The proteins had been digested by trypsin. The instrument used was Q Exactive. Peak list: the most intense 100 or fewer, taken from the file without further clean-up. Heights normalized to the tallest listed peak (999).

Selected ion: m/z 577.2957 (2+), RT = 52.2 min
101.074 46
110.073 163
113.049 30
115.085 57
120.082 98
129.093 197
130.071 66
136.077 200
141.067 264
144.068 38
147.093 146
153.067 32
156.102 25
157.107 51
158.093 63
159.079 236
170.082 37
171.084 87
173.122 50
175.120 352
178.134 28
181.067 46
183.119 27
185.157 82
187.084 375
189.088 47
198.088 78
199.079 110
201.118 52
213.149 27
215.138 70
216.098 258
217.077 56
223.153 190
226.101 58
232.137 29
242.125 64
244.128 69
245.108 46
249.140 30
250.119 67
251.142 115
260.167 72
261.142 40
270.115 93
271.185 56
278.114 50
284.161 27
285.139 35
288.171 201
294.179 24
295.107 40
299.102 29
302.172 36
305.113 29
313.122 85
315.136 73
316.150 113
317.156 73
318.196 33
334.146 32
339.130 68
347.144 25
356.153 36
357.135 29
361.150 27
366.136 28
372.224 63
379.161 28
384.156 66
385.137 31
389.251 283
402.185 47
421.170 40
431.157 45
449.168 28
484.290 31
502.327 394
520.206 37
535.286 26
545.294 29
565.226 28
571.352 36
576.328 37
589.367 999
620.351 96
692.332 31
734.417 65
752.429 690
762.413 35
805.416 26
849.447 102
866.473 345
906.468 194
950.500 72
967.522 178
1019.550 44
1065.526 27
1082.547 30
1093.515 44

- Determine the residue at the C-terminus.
  The residue is arginine (R).

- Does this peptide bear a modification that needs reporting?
  Negative.

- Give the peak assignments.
  136.077 (Y immonium), 157.107 (y1-H2O), 158.093 (y1-NH3), 159.079 (a2), 175.120 (y1), 198.088 (int TN-H2O), 215.138 (int LT), 216.098 (int TN), 250.119 (int NY-CO), 278.114 (int NY), 284.161 (int SLT-H2O), 302.172 (int SLT), 361.150 (int TNY-H2O), 372.224 (y3-NH3), 379.161 (int TNY), 385.137 (b4-NH3), 389.251 (y3), 565.226 (b5), 571.352 (y5-H2O), 589.367 (y5), 734.417 (y6-H2O), 752.429 (y6), 849.447 (y7-NH3), 866.473 (y7), 950.500 (y8-NH3), 967.522 (y8), 1065.526 (y9-NH3), 1082.547 (y9)

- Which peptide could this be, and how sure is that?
  - ADTNYSLTIR | 99%

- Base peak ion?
  At m/z 589.367 the ion is y5, which denotes the last 5 residues (SLTIR), charge 1+.